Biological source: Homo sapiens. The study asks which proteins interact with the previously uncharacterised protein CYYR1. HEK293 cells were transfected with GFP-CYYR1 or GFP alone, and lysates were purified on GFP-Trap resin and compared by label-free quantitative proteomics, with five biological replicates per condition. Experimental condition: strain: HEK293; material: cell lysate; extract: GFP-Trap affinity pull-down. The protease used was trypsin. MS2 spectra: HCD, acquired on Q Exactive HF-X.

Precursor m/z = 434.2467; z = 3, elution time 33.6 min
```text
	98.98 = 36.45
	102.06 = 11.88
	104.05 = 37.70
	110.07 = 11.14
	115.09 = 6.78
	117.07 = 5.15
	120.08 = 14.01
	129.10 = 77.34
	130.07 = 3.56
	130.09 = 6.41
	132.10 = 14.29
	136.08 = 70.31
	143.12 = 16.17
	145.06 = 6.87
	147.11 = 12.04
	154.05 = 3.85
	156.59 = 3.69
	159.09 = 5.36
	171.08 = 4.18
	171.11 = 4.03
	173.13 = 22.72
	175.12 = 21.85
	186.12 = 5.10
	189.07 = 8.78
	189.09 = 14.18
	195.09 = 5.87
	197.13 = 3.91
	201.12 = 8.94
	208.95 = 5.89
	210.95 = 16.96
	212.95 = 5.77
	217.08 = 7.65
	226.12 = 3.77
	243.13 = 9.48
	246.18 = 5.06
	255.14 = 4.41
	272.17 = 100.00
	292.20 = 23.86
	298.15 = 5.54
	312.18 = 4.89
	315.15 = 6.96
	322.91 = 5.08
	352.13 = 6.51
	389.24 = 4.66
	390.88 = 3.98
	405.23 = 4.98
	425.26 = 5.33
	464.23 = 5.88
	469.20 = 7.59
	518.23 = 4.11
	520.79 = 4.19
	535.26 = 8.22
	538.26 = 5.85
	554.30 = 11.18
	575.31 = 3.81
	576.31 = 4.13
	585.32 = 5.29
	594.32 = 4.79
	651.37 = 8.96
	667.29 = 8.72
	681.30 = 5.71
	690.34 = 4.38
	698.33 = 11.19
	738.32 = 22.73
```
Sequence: SGKKPIDWKEL, probability 0.90
Monoisotopic mass: 1299.7187 Da | Share of listed intensity explained: 11% | Source protein: Uracil-DNA glycosylase (UNG, P13051) | Measured neutral mass: 1299.718 Da | Residues the ladder does not order: K3-I6
Annotated peaks:
```text
	98.98 = 36.45 <?>
	102.06 = 11.88 <immonium E>
	104.05 = 37.70 <?>
	110.07 = 11.14 <?>
	115.09 = 6.78 <?>
	117.07 = 5.15 <a2>
	120.08 = 14.01 <?>
	129.10 = 77.34 <?>
	130.07 = 3.56 <?>
	130.09 = 6.41 <?>
	132.10 = 14.29 <y1>
	136.08 = 70.31 <?>
	143.12 = 16.17 <?>
	145.06 = 6.87 <b2>
	147.11 = 12.04 <?>
	154.05 = 3.85 <?>
	156.59 = 3.69 <?>
	159.09 = 5.36 <immonium W>
	171.08 = 4.18 <?>
	171.11 = 4.03 <?>
	173.13 = 22.72 <?>
	175.12 = 21.85 <?>
	186.12 = 5.10 <?>
	189.07 = 8.78 <?>
	189.09 = 14.18 <?>
	195.09 = 5.87 <?>
	197.13 = 3.91 <?>
	201.12 = 8.94 <?>
	208.95 = 5.89 <?>
	210.95 = 16.96 <?>
	212.95 = 5.77 <?>
	217.08 = 7.65 <?>
	226.12 = 3.77 <?>
	243.13 = 9.48 <y2-H2O>
	246.18 = 5.06 <?>
	255.14 = 4.41 <b3-H2O>
	272.17 = 100.00 <?>
	292.20 = 23.86 <?>
	298.15 = 5.54 <?>
	312.18 = 4.89 <?>
	315.15 = 6.96 <?>
	322.91 = 5.08 <?>
	352.13 = 6.51 <?>
	389.24 = 4.66 <y3>
	390.88 = 3.98 <?>
	405.23 = 4.98 <y10 3+>
	425.26 = 5.33 <?>
	464.23 = 5.88 <?>
	469.20 = 7.59 <?>
	518.23 = 4.11 <?>
	520.79 = 4.19 <b9 2+>
	535.26 = 8.22 <?>
	538.26 = 5.85 <?>
	554.30 = 11.18 <?>
	575.31 = 3.81 <y4>
	576.31 = 4.13 <b10-H2O 2+>
	585.32 = 5.29 <b10 2+>
	594.32 = 4.79 <?>
	651.37 = 8.96 <?>
	667.29 = 8.72 <?>
	681.30 = 5.71 <?>
	690.34 = 4.38 <y5>
	698.33 = 11.19 <?>
	738.32 = 22.73 <?>
```
Probably mixed in: MGYMDPR (2+, m/z 435.19): y1 175.12, b2 189.07, y2 272.17, b3 352.13, y4 518.23, y5 681.30, y6 738.32